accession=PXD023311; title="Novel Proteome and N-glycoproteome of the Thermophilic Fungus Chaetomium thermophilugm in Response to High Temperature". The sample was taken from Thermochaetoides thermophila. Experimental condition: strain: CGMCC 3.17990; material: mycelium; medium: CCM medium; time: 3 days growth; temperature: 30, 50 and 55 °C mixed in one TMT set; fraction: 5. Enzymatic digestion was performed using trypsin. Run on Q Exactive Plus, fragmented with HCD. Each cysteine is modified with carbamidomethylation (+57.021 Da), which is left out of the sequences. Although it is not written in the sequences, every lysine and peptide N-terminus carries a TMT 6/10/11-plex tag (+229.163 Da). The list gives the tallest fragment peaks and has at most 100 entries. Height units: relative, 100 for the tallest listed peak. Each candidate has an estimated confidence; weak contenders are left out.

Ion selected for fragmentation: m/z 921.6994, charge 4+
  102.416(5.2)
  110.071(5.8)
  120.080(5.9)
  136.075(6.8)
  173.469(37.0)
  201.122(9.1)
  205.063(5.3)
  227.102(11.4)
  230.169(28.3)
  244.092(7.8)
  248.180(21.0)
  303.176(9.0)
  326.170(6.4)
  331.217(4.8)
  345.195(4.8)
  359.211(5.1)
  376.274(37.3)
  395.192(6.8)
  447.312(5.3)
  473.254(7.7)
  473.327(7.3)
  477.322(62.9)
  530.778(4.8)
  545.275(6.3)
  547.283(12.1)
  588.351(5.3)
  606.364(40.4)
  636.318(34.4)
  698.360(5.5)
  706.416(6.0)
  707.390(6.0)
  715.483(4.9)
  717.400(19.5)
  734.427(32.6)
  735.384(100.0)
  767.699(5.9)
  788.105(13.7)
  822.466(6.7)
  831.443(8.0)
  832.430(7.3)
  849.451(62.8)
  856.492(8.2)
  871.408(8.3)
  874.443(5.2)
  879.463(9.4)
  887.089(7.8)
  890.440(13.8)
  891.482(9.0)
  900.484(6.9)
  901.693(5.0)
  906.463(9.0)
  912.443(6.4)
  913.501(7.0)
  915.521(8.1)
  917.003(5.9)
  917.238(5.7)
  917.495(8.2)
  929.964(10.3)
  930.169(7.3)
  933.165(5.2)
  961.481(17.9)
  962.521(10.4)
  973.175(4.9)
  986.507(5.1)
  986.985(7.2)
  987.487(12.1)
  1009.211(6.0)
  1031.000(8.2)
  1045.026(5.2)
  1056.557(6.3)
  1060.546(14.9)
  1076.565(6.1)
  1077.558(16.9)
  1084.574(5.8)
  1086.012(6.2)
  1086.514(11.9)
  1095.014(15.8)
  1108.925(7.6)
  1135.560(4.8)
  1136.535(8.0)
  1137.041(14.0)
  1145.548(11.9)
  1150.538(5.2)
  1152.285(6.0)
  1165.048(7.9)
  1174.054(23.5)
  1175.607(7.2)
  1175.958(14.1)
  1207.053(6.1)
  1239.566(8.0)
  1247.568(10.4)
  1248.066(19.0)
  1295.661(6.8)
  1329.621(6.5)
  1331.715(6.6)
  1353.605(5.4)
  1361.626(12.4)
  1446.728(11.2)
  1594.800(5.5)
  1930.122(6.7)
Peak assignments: y1 (376.274); y2 (477.322); y3 (606.364); y4 (734.427); y5 (849.451); y7 (1077.558); b1 (345.195); b2 (473.254); b3 (636.318); b4 (735.384); b5 (832.430); b6 (961.481); b7 (1060.546); b10 (1331.715); b11 (1446.728); b14^2+ (929.964); b15^2+ (986.985); b17^2+ (1095.014); b18^2+ (1145.548); b19^2+ (1174.054); b20^2+ (1247.568); b22^2+ (1361.626); y3-H2O (588.351); y4-NH3 (717.400); y5-H2O (831.443); b17-H2O^2+ (1086.012); b17-NH3^2+ (1086.514); b18-H2O^2+ (1136.535); b18-NH3^2+ (1137.041); b19-H2O^2+ (1165.048); a4 (707.390); internal-GM[Oxidation] (205.063); internal-PE (227.102); internal-DQ (244.092); internal-VPE (326.170); H immonium (110.071); F immonium (120.080); Y immonium (136.075); whole tag (230.169); b15^2+ M+1 (987.487); b20^2+ M+1 (1248.066)
Peptide: DQYVPEVSALDFHQNSETGM[Oxidation]LDIDQETK (almost certain, 99%)
PTMs: oxidation on M20
Elemental formula: C153[13C]8H249N37[15N]2O57S
Theoretical neutral mass: 3682.7714 Da
Precursor error: -0.8 ppm
Matched intensity: 62%
Cleavages seen: 22 of 27
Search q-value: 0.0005
Protein match: 40S ribosomal protein S17-like protein (CTHT_0037790, G0S871)
Residues: 82-109
Protein's organism: Chaetomium thermophilum
Order taken from the database: S8-L10, F12-Q14, S16-E17